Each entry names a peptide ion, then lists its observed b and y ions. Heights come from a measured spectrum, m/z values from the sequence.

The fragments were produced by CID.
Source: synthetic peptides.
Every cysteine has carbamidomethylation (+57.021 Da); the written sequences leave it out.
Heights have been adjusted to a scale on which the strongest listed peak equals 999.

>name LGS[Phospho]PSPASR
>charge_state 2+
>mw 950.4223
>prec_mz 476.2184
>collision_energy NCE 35
(171.113,50) b2,(175.119,30) y1,(215.624,40) y4++,(259.140,20) y5++,(262.151,50) y2,(307.666,140) y6++,
(333.188,190) y3,(338.111,639) b3,(391.166,70) y7++,(419.676,40) y8++,(430.241,400) y4,(435.164,20) b4,
(517.273,80) y5,(522.196,50) b5,(614.326,999) y6,(690.286,20) b7,(781.324,50) y7,(838.345,100) y8

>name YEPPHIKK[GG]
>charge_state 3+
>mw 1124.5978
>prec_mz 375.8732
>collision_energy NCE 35
(293.113,190) b2,(320.200,50) y4++,(369.184,20) b6++,(389.251,30) y2,(417.253,999) y6++,(481.775,10) y7++

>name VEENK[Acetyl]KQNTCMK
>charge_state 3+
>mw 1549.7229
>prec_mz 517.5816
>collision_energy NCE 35
(229.118,130) b2,(358.161,10) b3,(438.184,10) y3,(455.218,30) y7++,(472.204,10) b4,(506.757,20) b8++,
(539.232,30) y4,(540.270,40) y8++,(597.292,120) y9++,(642.309,20) b5,(653.275,270) y5,(661.813,999) y10++,
(726.334,370) y11++,(781.333,30) y6

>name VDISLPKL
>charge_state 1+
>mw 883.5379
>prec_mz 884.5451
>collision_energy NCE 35
(260.197,20) y2,(328.187,20) b3,(357.250,999) y3,(415.219,60) b4,(470.334,90) y4,(528.303,90) b5,
(557.366,110) y5,(625.356,40) b6,(670.450,969) y6,(753.451,210) b7,(785.477,10) y7

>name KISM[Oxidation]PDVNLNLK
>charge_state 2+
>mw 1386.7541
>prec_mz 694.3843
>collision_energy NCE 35
(242.186,70) b2,(260.197,100) y2,(329.218,40) b3,(374.240,120) y3,(394.205,80) b7++,(456.761,40) y8++,
(476.254,190) b4,(487.324,100) y4,(507.768,40) b9++,(530.279,60) y9++,(564.790,50) b10++,(573.307,40) b5,
(601.367,140) y5,(621.332,160) b11++,(630.337,140) y11++,(688.333,70) b6,(700.435,200) y6,(787.402,110) b7,
(815.462,40) y7,(901.445,80) b8,(912.515,999) y8,(1014.529,180) b9,(1059.550,90) y9,(1128.572,260) b10,
(1146.582,400) y10,(1241.656,150) b11,(1259.666,190) y11

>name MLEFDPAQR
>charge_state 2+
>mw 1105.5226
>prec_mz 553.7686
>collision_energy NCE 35
(175.119,20) y1,(236.137,30) y4++,(245.132,310) b2,(293.651,10) y5++,(303.178,30) y2,(374.174,370) b3,
(431.706,60) y7++,(471.267,589) y4,(488.248,80) y8++,(521.243,160) b4,(586.294,370) y5,(636.270,310) b5,
(733.323,709) b6,(804.360,10) b7,(862.405,999) y7,(932.418,50) b8,(975.489,70) y8

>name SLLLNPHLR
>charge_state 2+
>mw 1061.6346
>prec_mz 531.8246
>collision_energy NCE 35
(175.119,30) y1,(201.123,200) b2,(288.203,80) y2,(314.207,440) b3,(318.682,50) y5++,(375.224,90) y6++,
(425.262,30) y3,(427.292,140) b4,(431.767,729) y7++,(488.309,40) y8++,(522.315,999) y4,(541.334,40) b5,
(636.358,759) y5,(638.387,10) b6,(749.442,490) y6,(775.446,50) b7,(862.526,240) y7,(888.530,100) b8

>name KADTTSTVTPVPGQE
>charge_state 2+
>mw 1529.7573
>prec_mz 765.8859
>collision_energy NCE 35
(276.119,20) y2,(430.193,689) y4,(604.294,20) b6,(626.314,220) y6,(692.359,110) b14++,(705.341,20) b7,
(727.362,330) y7,(804.410,320) b8,(826.430,20) y8,(905.457,250) b9,(927.478,20) y9,(1014.510,20) y10,
(1101.579,999) b11,(1255.653,10) b13

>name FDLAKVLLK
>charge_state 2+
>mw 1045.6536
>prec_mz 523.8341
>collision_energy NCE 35
(260.197,90) y2,(263.103,250) b2,(300.726,20) y5++,(336.244,10) y6++,(373.281,80) y3,(376.187,180) b3,
(392.786,999) y7++,(394.239,20) b7++,(447.224,90) b4,(450.781,390) b8++,(472.349,200) y4,(575.319,30) b5,
(600.444,320) y5,(671.481,549) y6,(674.387,70) b6,(784.565,470) y7,(787.471,160) b7,(899.592,80) y8,
(900.555,320) b8

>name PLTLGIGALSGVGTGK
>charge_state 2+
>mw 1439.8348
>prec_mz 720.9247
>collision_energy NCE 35
(211.144,20) b2,(305.182,30) y3,(312.192,101) b3,(362.203,101) y4,(425.276,71) b4,(461.272,30) y5,
(480.280,20) y11++,(482.297,101) b5,(518.293,192) y6,(595.381,232) b6,(605.325,272) y7,(615.856,40) y14++,
(652.403,40) b7,(723.440,10) b8,(789.446,212) y9,(836.524,111) b9,(846.468,999) y10,(923.556,101) b10,
(959.552,242) y11,(980.578,30) b11,(1016.573,616) y12,(1079.646,101) b12,(1129.658,161) y13,(1136.667,40) b13,
(1230.705,202) y14,(1237.715,30) b14,(1294.737,30) b15,(1343.789,10) y15

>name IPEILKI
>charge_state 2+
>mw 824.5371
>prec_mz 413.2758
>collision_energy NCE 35
(132.102,30) y1,(211.144,50) b2,(260.197,30) y2,(340.187,30) b3,(347.729,70) b6++,(356.734,999) y6++,
(373.281,20) y3,(453.271,40) b4,(486.365,40) y4,(566.355,40) b5,(615.408,130) y5,(694.450,110) b6,
(712.460,320) y6